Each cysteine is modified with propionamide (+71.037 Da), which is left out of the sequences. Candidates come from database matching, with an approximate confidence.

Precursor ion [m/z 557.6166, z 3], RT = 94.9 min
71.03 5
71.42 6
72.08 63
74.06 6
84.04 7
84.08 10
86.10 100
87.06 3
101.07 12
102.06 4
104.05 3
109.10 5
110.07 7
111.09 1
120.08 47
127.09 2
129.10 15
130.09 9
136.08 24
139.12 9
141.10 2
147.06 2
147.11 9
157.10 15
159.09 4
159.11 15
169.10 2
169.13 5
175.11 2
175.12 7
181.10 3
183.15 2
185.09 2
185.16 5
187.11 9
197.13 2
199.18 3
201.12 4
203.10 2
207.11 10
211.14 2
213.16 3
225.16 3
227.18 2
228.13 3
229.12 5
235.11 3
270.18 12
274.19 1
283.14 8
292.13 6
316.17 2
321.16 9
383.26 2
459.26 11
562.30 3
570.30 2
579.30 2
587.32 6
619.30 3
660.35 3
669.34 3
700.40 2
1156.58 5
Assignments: 86.10 immonium L/I | 72.08 immonium V | 120.08 immonium F | 136.08 immonium Y | 159.11 a2 | 129.10 y1-H2O | 101.07 immonium Q | 84.08 immonium K-NH3 | 207.11 internal SF-CO | 130.09 y1-NH3 | 187.11 b2 | 321.16 y2 | 147.11 y1 | 110.07 immonium H | 84.04 immonium Q-NH3 | 74.06 y1++ | 292.13 internal YQ | 1156.58 y9-H2O | 201.12 internal LS | 562.30 y4 | 669.34 y10++ | 235.11 internal SF | 169.10 b2-H2O | 579.30 y9-NH3++ | 316.17 b3-H2O
Match: VSFYQLSHFLQCK, probability 90%
Calculated mass: 1669.8286 Da
Error: -0.4 ppm
Matched intensity: 70%
Bond coverage: 5 of 12
Neutral mass: 1669.828 Da
Order not fixed by the main ion series: V1-S2, Y4-F9, L10-Q11

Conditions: Organism: Homo sapiens. The sample: strain: SH-SY5Y; material: cell lysate tryptic digest (pooled, untreated cells); treatment: none (unconverted control digest); dose: none. Protein digestion was performed with trypsin. MS/MS acquired on Q Exactive.